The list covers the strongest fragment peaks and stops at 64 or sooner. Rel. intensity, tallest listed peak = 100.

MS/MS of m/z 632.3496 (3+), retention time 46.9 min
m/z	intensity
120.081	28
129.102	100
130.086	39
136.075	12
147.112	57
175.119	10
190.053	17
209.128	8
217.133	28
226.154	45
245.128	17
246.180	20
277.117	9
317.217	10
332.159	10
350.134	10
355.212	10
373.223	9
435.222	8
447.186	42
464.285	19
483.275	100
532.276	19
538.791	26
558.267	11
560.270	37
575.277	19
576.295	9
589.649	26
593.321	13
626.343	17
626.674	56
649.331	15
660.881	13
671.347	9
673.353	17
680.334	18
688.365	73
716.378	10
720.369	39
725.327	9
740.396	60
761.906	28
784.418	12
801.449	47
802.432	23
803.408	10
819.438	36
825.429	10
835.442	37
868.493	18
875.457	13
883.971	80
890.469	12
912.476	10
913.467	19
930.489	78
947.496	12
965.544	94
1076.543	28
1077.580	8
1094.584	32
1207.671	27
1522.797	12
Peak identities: y1 at 147.112; y2 at 246.180; y3 at 317.217; y4 at 464.285; y6 at 740.396; y7 at 868.493; y8 at 965.544; y8^2 at 483.275; y9 at 1094.584; y10 at 1207.671; y11^2 at 660.881; y13^2 at 761.906; y14^2 at 835.442; y15^2 at 883.971; y15^3 at 589.649; b2 at 226.154; b3 at 373.223; b5 at 575.277; b6 at 688.365; b7 at 801.449; b8 at 930.489; b12^2 at 716.378; b14^2 at 825.429; y1-18 at 129.102; y1-17 at 130.086; y5-17 at 576.295; y9-18^2 at 538.791; y15-17^2 at 875.457; b2-17 at 209.128; b3-18 at 355.212; b7-17 at 784.418; b8-18 at 912.476; b8-17 at 913.467; prec-18^3 at 626.343; prec-17^3 at 626.674; internal PF-28 at 217.133; internal PF at 245.128; internal FE at 277.117; internal PFS at 332.159; internal FSD at 350.134; internal PFSD at 447.186; internal PFSDI at 560.270; internal PKFEF at 649.331; internal PFSDII at 673.353; internal PKFEFA at 720.369; Imm-F at 120.081
Peptide call: KPFSDIIEPKFEFAVK - near certain, 99%
PTMs: none
Calculated mass: 1894.0240 Da
Matched intensity: 85%

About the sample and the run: The sample derives from Homo sapiens. Protease: trypsin. The spectra were recorded with HCD fragmentation.